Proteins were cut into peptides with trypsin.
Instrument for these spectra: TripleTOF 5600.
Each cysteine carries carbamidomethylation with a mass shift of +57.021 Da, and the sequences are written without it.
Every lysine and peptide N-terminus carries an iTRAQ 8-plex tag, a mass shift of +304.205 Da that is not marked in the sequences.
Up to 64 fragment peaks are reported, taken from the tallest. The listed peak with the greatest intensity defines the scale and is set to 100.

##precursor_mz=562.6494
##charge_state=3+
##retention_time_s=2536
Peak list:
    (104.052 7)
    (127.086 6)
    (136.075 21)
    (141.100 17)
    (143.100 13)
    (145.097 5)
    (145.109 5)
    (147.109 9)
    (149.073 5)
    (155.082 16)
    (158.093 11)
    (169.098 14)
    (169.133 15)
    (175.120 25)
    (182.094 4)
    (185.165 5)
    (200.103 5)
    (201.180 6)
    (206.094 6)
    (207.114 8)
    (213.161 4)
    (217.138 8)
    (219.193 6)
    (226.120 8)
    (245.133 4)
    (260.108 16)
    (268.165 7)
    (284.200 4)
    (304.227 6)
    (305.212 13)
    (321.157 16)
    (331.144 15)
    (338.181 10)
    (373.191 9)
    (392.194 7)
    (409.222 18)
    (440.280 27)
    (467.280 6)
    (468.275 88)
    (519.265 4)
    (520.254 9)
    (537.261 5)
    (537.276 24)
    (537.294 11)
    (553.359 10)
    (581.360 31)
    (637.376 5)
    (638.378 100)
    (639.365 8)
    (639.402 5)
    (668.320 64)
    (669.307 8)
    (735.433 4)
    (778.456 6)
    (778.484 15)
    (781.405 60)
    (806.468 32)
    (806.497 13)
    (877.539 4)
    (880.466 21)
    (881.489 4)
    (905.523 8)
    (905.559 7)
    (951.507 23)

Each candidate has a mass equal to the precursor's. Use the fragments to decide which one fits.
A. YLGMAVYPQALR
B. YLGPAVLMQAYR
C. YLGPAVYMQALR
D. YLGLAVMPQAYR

It is B, YLGPAVLMQAYR. For the b and y ions, the match counts are 4 for A, 14 for B, 10 for C and 7 for D.

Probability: 0.99
What each peak is: 104.052 is M immonium | 127.086 is GP-CO internal | 136.075 is Y immonium | 141.100 is PA-CO internal | 155.082 is GP internal | 158.093 is y1-NH3 | 169.098 is PA internal | 175.120 is y1 | 185.165 is VL-CO internal | 200.103 is QA internal | 213.161 is VL internal | 217.138 is LM-CO internal | 226.120 is GPA internal | 245.133 is LM internal | 268.165 is LGP internal | 305.212 is tag ion | 321.157 is y2-NH3 | 331.144 is MQA internal | 338.181 is y2 | 373.191 is LMQ internal | 392.194 is y3-NH3 | 409.222 is y3 | 440.280 is a1 | 468.275 is b1 | 519.265 is y4-H2O | 520.254 is y4-NH3 | 537.276 is y4 | 553.359 is a2 | 581.360 is b2 | 638.378 is b3 | 668.320 is y5 | 735.433 is b4 | 781.405 is y6 | 806.468 is b5 | 877.539 is a6 | 880.466 is y7 | 905.523 is b6 | 951.507 is y8